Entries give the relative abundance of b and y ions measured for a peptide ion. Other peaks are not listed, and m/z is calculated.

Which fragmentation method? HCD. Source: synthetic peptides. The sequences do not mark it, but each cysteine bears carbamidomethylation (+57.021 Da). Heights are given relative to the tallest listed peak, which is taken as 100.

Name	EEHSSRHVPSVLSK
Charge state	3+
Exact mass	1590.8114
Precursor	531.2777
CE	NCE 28
mass/charge Intensity   annotation
-----------------------------------
147.113     18          y1
234.145     25          y2
259.092     6           b2
315.695     26          y6++
347.229     8           y3
363.662     4           b6++
365.229     4           y7++
396.151     9           b3
432.191     35          b7++
433.758     3           y8++
446.297     2           y4
481.726     62          b8++
483.183     2           b4
511.809     2           y9++
530.252     2           b9++
533.329     4           y5
555.325     12          y10++
573.768     8           b10++
598.841     49          y11++
623.302     18          b11++
630.382     100         y6
667.370     39          y12++
679.844     14          b12++
723.360     10          b13++
726.317     3           b6
729.451     5           y7
731.892     3           y13++
863.375     10          b7
866.509     2           y8
962.444     10          b8
1245.597    1           b11
$$$$

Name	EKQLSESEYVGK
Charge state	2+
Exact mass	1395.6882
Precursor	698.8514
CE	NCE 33
mass/charge Intensity   annotation
-----------------------------------
147.113     85          y1
204.134     100         y2
258.145     49          b2
303.203     31          y3
386.203     51          b3
466.266     18          y4
634.330     29          y11++
682.341     26          y6
811.383     52          y7
898.415     100         y8
1011.499    82          y9
1139.558    57          y10
$$$$

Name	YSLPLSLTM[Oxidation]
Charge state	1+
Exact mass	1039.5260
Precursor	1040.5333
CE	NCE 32
mass/charge Intensity   annotation
-----------------------------------
166.053     26          y1
251.103     9           b2
267.101     72          y2
364.187     8           b3
380.185     12          y3
461.239     20          b4
467.217     24          y4
574.324     7           b5
580.301     5           y5
661.356     8           b6
677.354     100         y6
790.438     11          y7
$$$$

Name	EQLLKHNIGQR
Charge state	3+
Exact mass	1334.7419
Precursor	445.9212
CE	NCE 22
mass/charge Intensity   annotation
-----------------------------------
175.119     2           y1
237.145     1           y4++
258.108     20          b2
294.167     5           y5++
303.178     1           y2
360.199     45          y3
362.696     21          y6++
371.193     4           b3
375.219     1           b6++
426.744     39          y7++
432.240     10          b7++
473.283     15          y4
483.286     56          y8++
484.277     6           b4
488.782     7           b8++
517.293     1           b9++
539.828     100         y9++
581.322     1           b10++
587.326     13          y5
603.857     4           y10++
724.385     6           y6
749.430     1           b6
852.480     1           y7
863.473     1           b7
$$$$

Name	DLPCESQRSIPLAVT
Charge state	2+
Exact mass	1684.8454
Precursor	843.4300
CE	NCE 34
mass/charge Intensity   annotation
-----------------------------------
120.066     16          y1
219.134     32          y2
229.118     20          b2
326.171     6           b3
500.308     63          y5
537.238     15          b9++
593.780     7           b10++
642.306     16          b11++
734.367     6           b13++
856.525     7           y8
986.436     12          b8
1073.468    34          b9
1186.552    100         b10
1200.658    7           y11
1396.689    6           b12
1457.742    6           y13
1467.726    10          b13
$$$$

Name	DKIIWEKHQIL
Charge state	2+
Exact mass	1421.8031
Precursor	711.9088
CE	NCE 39
mass/charge Intensity   annotation
-----------------------------------
132.102     16          y1
244.129     100         b2
245.186     7           y2
357.213     90          b3
373.245     4           y3
470.297     12          b4
510.303     31          y4
525.790     2           b8++
589.819     3           b9++
638.398     11          y5
656.377     2           b5
767.441     6           y6
953.520     11          y7
1066.604    5           y8
$$$$